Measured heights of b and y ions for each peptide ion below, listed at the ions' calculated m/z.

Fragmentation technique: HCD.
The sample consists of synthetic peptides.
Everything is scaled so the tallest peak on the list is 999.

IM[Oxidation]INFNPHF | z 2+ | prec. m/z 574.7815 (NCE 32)
* 166.0863,82 [y1]
* 261.1267,719 [b2]
* 303.1452,341 [y2]
* 374.2108,61 [b3]
* 400.1979,999 [y3]
* 488.2537,31 [b4]
* 514.2408,119 [y4]
* 518.2394,80 [y8++]
* 635.3221,26 [b5]
* 661.3093,194 [y5]
* 749.3651,38 [b6]
* 775.3522,537 [y6]
* 846.4178,8 [b7]
* 888.4363,832 [y7]
* 983.4767,7 [b8]
* 1035.4717,140 [y8]

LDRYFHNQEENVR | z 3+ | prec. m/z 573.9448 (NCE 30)
* 175.1190,368 [y1]
* 229.1183,36 [b2]
* 274.1874,80 [y2]
* 385.2194,118 [b3]
* 387.6907,38 [y6++]
* 388.2303,250 [y3]
* 416.7086,902 [b6++]
* 444.7121,106 [y7++]
* 473.7301,999 [b7++]
* 513.2416,294 [y8++]
* 517.2729,607 [y4]
* 537.7594,496 [b8++]
* 548.2827,115 [b4]
* 586.7758,40 [y9++]
* 602.2807,221 [b9++]
* 646.3155,874 [y5]
* 666.8020,89 [b10++]
* 695.3511,517 [b5]
* 723.8235,143 [b11++]
* 746.3580,41 [y11++]
* 773.3577,39 [b12++]
* 774.3741,534 [y6]
* 803.8715,90 [y12++]
* 832.4100,458 [b6]
* 888.4170,569 [y7]
* 946.4530,68 [b7]
* 1025.4760,23 [y8]

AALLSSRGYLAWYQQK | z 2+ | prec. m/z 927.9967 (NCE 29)
* 143.0815,45 [b2]
* 147.1128,232 [y1]
* 256.1656,338 [b3]
* 275.1714,442 [y2]
* 369.2496,42 [b4]
* 403.2299,249 [y3]
* 456.2816,24 [b5]
* 516.7955,45 [b10++]
* 552.3140,82 [b11++]
* 566.2933,650 [y4]
* 645.3537,100 [b12++]
* 699.4148,120 [b7]
* 726.8853,66 [b13++]
* 743.8755,56 [y12++]
* 752.3726,405 [y5]
* 756.4363,46 [b8]
* 800.4175,51 [y13++]
* 823.4097,274 [y6]
* 854.9439,82 [b15++]
* 856.9596,100 [y14++]
* 892.4781,35 [y15++]
* 919.4996,897 [b9]
* 936.4938,101 [y7]
* 1032.5836,430 [b10]
* 1099.5571,24 [y8]
* 1103.6207,999 [b11]
* 1156.5786,80 [y9]
* 1289.7001,823 [b12]
* 1399.7117,48 [y11]
* 1452.7634,616 [b13]
* 1486.7438,115 [y12]
* 1580.8220,492 [b14]
* 1599.8278,49 [y13]
* 1708.8806,116 [b15]

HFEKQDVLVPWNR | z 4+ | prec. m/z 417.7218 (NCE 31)
* 175.1190,323 [y1]
* 285.1346,139 [b2]
* 286.6506,440 [y4++]
* 289.1619,246 [y2]
* 335.6690,24 [b5++]
* 393.1825,173 [b6++]
* 414.1772,66 [b3]
* 442.7167,227 [b7++]
* 475.2412,569 [y3]
* 499.2587,155 [b8++]
* 548.7929,144 [b9++]
* 572.2939,999 [y4]
* 670.3307,64 [b5]
* 785.3577,114 [b6]
* 884.4261,72 [b7]
* 997.5101,29 [b8]

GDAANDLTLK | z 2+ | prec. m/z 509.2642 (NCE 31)
* 147.1128,583 [y1]
* 173.0557,299 [b2]
* 244.0928,608 [b3]
* 260.1969,192 [y2]
* 315.1299,130 [b4]
* 361.2445,235 [y3]
* 423.2400,76 [y8++]
* 474.3286,135 [y4]
* 589.3555,279 [y5]
* 703.3985,999 [y6]
* 774.4356,652 [y7]
* 845.4727,377 [y8]